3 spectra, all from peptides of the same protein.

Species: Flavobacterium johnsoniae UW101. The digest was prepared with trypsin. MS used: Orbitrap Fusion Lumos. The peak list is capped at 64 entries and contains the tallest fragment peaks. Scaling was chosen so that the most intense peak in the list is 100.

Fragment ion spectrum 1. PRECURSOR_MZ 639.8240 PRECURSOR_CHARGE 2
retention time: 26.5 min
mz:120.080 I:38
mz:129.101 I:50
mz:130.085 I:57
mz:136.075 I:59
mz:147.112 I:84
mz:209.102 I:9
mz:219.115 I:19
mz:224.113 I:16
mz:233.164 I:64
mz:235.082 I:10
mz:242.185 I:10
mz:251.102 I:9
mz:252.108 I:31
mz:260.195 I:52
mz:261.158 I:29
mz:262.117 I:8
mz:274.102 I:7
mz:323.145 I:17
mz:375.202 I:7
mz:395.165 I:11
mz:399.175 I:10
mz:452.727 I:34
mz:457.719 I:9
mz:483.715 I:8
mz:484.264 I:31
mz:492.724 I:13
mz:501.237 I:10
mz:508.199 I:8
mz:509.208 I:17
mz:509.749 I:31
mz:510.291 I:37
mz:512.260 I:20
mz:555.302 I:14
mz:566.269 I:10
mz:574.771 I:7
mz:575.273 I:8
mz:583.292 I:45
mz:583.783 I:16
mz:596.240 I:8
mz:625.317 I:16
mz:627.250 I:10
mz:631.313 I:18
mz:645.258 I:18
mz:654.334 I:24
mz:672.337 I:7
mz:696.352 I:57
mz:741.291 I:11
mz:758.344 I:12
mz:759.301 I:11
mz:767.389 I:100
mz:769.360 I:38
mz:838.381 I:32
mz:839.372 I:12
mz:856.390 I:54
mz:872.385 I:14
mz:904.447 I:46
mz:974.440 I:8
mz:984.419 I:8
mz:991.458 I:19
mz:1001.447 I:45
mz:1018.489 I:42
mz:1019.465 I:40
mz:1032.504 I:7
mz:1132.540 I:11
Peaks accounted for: Imm-F 120.080; y1-18 129.101; y1-17 130.085; Imm-Y 136.075; y1 147.112; int. HA 209.102; int. NH-28 224.113; a2 233.164; y2-18 242.185; int. SY 251.102; int. NH 252.108; y2 260.195; b2 261.158; int. FN 262.117; int. ADS 274.102; int. NHA 323.145; b3 375.202; int. HAAD 395.165; int. FNH 399.175; y8^2 452.727; a4 484.264; y9-17^2 501.237; y9^2 509.749; y4 510.291; b4 512.260; a5 555.302; b5-17 566.269; y10-17^2 574.771; y10-17^2 isotope 575.273; b5 583.292; y5 625.317; prec-17^2 631.313; b6 654.334; y6 696.352; y7 767.389; b7 769.360; b8-18 838.381; b8-17 839.372; b8 856.390; y8 904.447; b9-18 1001.447; y9 1018.489; b10 1132.540
Proposed sequence: LFNHAADSYIK
Assignment confidence: 0.99

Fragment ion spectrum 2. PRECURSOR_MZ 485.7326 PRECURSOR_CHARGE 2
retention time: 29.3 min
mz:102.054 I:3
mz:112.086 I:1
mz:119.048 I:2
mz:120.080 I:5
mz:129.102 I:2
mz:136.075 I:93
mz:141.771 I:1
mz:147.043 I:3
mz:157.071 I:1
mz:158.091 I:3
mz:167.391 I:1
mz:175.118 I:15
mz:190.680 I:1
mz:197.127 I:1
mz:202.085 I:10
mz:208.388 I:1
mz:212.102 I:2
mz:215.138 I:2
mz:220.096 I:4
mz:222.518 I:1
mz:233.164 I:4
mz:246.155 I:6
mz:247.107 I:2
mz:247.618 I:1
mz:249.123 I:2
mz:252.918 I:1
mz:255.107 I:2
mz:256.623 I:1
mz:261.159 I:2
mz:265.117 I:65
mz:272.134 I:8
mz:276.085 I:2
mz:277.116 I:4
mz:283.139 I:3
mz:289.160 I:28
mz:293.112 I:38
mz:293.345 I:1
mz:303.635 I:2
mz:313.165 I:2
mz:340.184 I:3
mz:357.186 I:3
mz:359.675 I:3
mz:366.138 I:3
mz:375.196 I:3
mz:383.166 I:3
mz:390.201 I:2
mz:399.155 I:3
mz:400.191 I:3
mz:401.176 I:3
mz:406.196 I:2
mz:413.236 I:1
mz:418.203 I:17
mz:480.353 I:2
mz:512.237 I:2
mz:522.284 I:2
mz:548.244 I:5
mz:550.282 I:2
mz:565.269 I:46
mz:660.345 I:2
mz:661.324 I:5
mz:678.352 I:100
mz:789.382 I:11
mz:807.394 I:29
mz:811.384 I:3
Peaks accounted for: Imm-E 102.054; Imm-R-17 112.086; Imm-F 120.080; Imm-Y 136.075; y1-17 158.091; y1 175.118; int. LF-28 233.164; int. FE-28 249.123; int. LF 261.159; a2 265.117; y2-17 272.134; int. FE 277.116; y4^2 283.139; y2 289.160; b2 293.112; int. ELF 390.201; y3-18 400.191; y3-17 401.176; b3 406.196; y3 418.203; y4-17 548.244; y4 565.269; y5-18 660.345; y5-17 661.324; y5 678.352; y6-18 789.382; y6 807.394
Proposed sequence: YELFENR
Assignment confidence: 0.99

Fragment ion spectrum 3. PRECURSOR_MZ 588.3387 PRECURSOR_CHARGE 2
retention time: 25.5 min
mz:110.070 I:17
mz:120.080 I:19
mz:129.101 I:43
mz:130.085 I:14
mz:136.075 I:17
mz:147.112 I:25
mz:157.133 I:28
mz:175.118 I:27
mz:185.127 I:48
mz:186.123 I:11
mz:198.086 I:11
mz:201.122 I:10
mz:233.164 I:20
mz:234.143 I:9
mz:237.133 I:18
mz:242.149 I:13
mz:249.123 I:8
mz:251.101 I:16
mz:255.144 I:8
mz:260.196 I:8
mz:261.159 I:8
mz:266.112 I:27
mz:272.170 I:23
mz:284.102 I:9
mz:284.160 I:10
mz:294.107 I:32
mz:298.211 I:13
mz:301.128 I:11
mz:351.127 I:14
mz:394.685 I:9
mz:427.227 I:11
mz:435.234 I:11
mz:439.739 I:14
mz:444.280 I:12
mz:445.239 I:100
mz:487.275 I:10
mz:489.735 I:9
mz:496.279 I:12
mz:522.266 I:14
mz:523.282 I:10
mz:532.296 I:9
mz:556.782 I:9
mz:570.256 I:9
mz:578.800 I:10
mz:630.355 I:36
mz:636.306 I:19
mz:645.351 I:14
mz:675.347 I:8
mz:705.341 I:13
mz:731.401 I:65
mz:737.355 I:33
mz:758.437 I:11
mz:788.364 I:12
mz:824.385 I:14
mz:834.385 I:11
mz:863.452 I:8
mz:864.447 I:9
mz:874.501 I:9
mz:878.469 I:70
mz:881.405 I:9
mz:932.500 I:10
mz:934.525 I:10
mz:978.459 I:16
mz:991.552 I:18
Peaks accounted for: Imm-F 120.080; y1-18 129.101; y1-17 130.085; y1 147.112; a2 157.133; b2 185.127; y2-18 186.123; int. IF-28 233.164; int. FT 249.123; int. IF 261.159; b3 298.211; y5-18 427.227; y9^2 439.739; y5 445.239; y10-18^2 487.275; y10^2 496.279; y11-17^2 523.282; y7 630.355; y8 731.401; y9 878.469; y10 991.552
Proposed sequence: LAIFTGKPGSGK
Assignment confidence: 0.99
Probable co-eluting peptide: QNSSLSNPLSK, 2+, precursor 587.80. Ions: y2 234.143; y4 444.280; y6 645.351; y7 758.437; y9 932.500

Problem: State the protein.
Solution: AAA ATPase (Fjoh_3041, A5FFF1).